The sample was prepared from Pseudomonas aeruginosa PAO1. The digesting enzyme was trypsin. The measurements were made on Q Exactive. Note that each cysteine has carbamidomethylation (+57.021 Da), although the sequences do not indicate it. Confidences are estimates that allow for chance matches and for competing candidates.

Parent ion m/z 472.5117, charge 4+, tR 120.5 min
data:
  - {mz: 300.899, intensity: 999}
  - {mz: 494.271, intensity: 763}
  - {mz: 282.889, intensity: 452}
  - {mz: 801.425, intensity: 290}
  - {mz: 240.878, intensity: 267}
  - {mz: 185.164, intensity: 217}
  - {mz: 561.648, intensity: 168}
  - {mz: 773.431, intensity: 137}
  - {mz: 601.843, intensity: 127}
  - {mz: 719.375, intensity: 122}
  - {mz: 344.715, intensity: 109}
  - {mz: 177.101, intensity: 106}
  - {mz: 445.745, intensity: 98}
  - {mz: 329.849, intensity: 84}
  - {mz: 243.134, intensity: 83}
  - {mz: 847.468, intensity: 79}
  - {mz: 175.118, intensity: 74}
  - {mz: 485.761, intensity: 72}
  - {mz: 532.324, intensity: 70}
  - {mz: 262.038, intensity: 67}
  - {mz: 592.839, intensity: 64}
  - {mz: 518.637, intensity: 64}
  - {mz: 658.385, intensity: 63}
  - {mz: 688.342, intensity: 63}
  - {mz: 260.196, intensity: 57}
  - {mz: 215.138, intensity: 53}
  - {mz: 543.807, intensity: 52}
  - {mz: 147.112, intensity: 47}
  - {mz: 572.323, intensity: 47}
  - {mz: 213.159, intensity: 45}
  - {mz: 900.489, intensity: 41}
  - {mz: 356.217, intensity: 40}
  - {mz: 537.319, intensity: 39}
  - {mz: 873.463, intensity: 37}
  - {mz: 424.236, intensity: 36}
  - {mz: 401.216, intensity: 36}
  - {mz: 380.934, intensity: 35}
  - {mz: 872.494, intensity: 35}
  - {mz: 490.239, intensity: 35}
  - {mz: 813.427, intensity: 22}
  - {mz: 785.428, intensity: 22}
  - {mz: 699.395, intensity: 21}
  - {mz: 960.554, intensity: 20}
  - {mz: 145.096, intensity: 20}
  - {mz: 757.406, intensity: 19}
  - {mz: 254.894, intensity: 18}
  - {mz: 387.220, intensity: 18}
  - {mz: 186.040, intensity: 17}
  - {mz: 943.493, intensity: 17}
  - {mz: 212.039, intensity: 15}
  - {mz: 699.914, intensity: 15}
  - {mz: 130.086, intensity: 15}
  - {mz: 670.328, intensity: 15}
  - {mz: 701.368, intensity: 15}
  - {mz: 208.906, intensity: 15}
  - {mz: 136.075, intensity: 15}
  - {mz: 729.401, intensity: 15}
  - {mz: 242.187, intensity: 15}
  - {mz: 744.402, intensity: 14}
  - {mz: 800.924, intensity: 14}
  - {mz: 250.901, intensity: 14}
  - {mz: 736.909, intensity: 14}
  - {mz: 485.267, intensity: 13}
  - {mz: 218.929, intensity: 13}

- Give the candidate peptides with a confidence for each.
  1. GFERPTLVPSDRPFLR	0.99

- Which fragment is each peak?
  175.118 → y1
177.101 → a2
329.849 → y8+++
344.715 → y5++
401.216 → b7++
445.745 → y7++
485.267 → y8-H2O++
485.761 → y8-NH3++
490.239 → b4
494.271 → y8++
518.637 → y13+++
532.324 → y4
543.807 → y9++
561.648 → y14+++
670.328 → b6-H2O
688.342 → b6
699.395 → y12++
773.431 → a7
801.425 → b7
872.494 → a8
873.463 → y7-NH3
900.489 → b8

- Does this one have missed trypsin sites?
  Missed cleavages: none.

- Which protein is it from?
  PvdL (pvdL, Q9I157), residues 3446 to 3461.

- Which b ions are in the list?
  b4, b6, b7 and b8.

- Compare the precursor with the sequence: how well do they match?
  m/z (calc) = 472.5113; error = +0.8 ppm.